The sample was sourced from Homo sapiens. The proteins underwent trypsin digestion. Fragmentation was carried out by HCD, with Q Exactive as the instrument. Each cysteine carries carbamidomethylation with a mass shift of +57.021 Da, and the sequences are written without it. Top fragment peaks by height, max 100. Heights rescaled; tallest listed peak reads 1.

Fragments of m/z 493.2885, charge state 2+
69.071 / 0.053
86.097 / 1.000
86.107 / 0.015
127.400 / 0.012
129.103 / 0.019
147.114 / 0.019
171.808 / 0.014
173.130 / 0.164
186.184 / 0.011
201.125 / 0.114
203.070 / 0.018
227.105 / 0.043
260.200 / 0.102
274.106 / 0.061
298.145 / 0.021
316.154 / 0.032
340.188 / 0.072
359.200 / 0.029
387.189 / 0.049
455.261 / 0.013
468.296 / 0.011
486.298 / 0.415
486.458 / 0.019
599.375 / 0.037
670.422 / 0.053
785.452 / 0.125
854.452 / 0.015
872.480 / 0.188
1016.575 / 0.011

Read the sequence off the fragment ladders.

Precursor m/z 493.2885, charge 2+, neutral mass 984.562 Da.

From a start of water plus a proton (19.018), the y ions read from the C-terminal end:
y1 147.114: +128.096 = K
y2 260.200: +113.086 = L/I
y4 486.298: +226.098 = a gap that could be E + P
y5 599.375: +113.077 = L/I
y6 670.422: +71.047 = A
y7 785.452: +115.030 = D
y8 872.480: +87.028 = S
Beyond the last y ion, up to the whole peptide (MH+): 113.09 = L/I

b-ion ladder, read starting at the N-terminus, from a single proton (1.007):
b2 201.125: +200.118 = a gap that could be L/I + S, or T + V
b3 316.154: +115.029 = D
b4 387.189: +71.035 = A

Together the steps give LSDAL{226.098}LK, with each open stretch written as its mass. L = Leu or Ile.

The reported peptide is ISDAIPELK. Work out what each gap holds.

226.098 = PE (calculated 226.095)
Its calculated mass is 984.549 Da, and the precursor gives 984.562.

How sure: 0.99
Matched peaks: 86.10 = imm(L/I), 129.10 = y1-H2O, 147.11 = y1, 173.13 = a2, 201.13 = b2, 203.07 = int SD, 227.11 = int PE, 260.20 = y2, 274.11 = int SDA, 298.15 = b3-H2O, 316.15 = b3, 340.19 = int IPE, 387.19 = b4, 486.30 = y4, 599.38 = y5, 670.42 = y6, 785.45 = y7, 872.48 = y8